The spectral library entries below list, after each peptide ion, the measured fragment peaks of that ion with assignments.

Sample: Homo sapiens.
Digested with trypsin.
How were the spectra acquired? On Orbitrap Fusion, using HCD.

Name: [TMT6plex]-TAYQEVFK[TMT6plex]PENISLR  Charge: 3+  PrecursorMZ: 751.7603
120.080 : 14 F immonium, 136.075 : 19 Y immonium, 158.092 : 9 y1-NH3, 173.128 : 7 IS-CO internal, 173.149 : 10, 175.118 : 51 y1,
175.155 : 9, 186.152 : 6, 188.159 : 11, 201.123 : 5 IS internal, 226.265 : 7, 227.102 : 5 PE internal,
230.169 : 100 whole tag, 248.180 : 15, 258.107 : 4 QE internal, 271.176 : 4 y2-NH3, 287.191 : 6, 288.201 : 4 y2,
303.221 : 12 a1, 313.244 : 4, 331.215 : 20 b1, 341.145 : 11 PEN internal, 374.258 : 6 a2, 375.234 : 5 y3,
376.277 : 9, 402.254 : 23 b2, 426.232 : 4, 446.243 : 7, 454.226 : 6 PENI internal, 488.318 : 4 y4,
505.333 : 7 FK[TMT6plex] internal, 537.321 : 6 a3, 565.317 : 22 b3, 585.334 : 4 y5-NH3, 593.358 : 6 y8(2+), 602.359 : 17 y5,
604.395 : 4, 638.357 : 5, 665.380 : 5 a4, 666.894 : 7 y9(2+), 673.341 : 5, 693.375 : 20 b4,
699.411 : 12, 713.409 : 29 b8(2+), 716.426 : 14 y10(2+), 720.421 : 14, 722.915 : 5, 731.405 : 5 y6,
733.422 : 4, 737.090 : 4, 737.754 : 5, 745.753 : 4 p-H2O(3+), 746.084 : 6 p-NH3(3+), 780.954 : 5 y11(2+),
794.427 : 8 a5, 811.435 : 6 y7-NH3, 812.451 : 4, 822.416 : 33 b5, 826.456 : 6 b10(2+), 828.455 : 58 y7,
844.977 : 6 y12(2+), 883.479 : 13 b11(2+), 921.483 : 17 b6, 926.517 : 11 y13(2+), 940.523 : 5, 962.030 : 8 y14(2+),
974.525 : 4 b13-H2O(2+), 983.535 : 5 b13(2+), 994.617 : 7, 1012.552 : 9, 1024.559 : 4, 1031.573 : 6 b14-NH3(2+),
1039.559 : 6, 1040.078 : 8 b14(2+), 1040.565 : 12 a7, 1041.552 : 9, 1048.086 : 14, 1048.578 : 31,
1049.072 : 45, 1068.562 : 13 b7, 1069.545 : 7, 1085.581 : 8, 1177.661 : 5, 1185.712 : 8 y8,
1268.689 : 7, 1269.699 : 7, 1271.702 : 5, 1274.712 : 5, 1275.726 : 6, 1332.779 : 13 y9,
1431.843 : 5 y10, 1560.901 : 4 y11, 1561.897 : 5 y11 iso1, 1695.889 : 4, 1696.859 : 4, 1867.981 : 4,
1937.004 : 4, 1939.038 : 8, 1939.998 : 8, 1945.025 : 7
Est. probability: 0.99